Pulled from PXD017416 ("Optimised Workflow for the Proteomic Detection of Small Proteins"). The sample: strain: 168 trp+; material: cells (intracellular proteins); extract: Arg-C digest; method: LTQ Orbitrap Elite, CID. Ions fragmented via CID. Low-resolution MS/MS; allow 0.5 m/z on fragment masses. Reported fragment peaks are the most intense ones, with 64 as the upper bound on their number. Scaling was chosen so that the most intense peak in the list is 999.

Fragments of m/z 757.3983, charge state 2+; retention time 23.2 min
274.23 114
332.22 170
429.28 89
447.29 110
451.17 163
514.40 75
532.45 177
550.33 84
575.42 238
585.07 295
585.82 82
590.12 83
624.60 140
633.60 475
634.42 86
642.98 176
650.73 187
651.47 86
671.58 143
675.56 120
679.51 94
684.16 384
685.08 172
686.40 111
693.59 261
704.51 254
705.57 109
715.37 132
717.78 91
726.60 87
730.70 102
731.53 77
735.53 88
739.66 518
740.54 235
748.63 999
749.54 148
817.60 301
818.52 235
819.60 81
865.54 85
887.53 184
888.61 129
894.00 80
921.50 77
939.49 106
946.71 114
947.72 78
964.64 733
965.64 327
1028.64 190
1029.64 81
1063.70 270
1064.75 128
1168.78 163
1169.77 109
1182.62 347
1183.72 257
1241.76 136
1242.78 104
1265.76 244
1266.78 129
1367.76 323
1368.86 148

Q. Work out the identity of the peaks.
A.
332.22  y(3)+ +GKK
447.29  y(4)+ +D
575.42  y(5)+ +K
704.51  y(6)+ +E
817.60  y(7)+ +L
964.64  y(8)+ +F
1063.70  y(9)+ +V
590.12  y(10)++ +D
1265.76  y(11)+ +S
633.60  y(11)++
684.16  y(12)++ +T
451.17  b(4)+
550.33  b(5)+ +V
939.49  b(8)+ +FLE
1182.62  b(10)+ +KD
1367.76  b(12)+ +GK
429.28  y(4)-H2O+
921.50  b(8)-H2O+
532.45  y(9)++ or b(5)-H2O+
748.63  prec-H2O++
705.57  y(6)+ isotope
965.64  y(8)+ isotope
1064.75  y(9)+ isotope
1183.72  b(10)+ isotope
1266.78  y(11)+ isotope
1368.86  b(12)+ isotope

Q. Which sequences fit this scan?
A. FTSDVFLEKDGKK - high